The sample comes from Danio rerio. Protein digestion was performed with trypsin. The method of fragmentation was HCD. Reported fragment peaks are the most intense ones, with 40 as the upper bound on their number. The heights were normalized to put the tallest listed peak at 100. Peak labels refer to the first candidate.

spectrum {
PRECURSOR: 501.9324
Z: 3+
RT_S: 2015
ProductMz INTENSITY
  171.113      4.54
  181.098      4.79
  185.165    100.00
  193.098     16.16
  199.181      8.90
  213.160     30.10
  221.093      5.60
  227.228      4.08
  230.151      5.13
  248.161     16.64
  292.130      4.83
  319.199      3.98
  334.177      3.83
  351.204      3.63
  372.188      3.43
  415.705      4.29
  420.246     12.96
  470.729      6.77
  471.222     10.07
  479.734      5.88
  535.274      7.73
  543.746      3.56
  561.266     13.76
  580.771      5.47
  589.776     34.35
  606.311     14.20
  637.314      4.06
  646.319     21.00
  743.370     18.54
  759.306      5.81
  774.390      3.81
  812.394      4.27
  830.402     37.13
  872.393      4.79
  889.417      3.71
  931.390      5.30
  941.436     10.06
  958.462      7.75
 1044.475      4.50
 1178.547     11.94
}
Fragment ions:
185.165 a2
830.402 y8
589.776 y11^2
213.160 b2
646.319 y12^2
743.370 y7
248.161 y2
193.098 internal-GY-CO
606.311 y6
561.266 y10^2
420.246 y4
1178.547 y11
471.222 y9-NH3^2
941.436 y9-NH3
958.462 y9
535.274 y5
470.729 y9-H2O^2
479.734 y9^2
221.093 internal-GY
580.771 y11-H2O^2
230.151 y2-H2O
292.130 internal-YQ
171.113 internal-IG
415.705 y8^2
812.394 y8-H2O
637.314 y12-H2O^2
319.199 y3
334.177 internal-IGY
372.188 y7^2
Shortlist:
1) VIIGYQSHADTATK [0.99]
PTMs: none
Molecular formula: C66H106N18O22
Monoisotopic mass: 1502.7729 Da
Precursor error: +1.6 ppm
Bonds covered: 11 of 13
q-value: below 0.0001
Source protein: Eukaryotic translation initiation factor 4E-1A (eif4ea, Q9DFS6)
Taxon: Danio rerio
Order taken from the database: V1-I2, T13-K14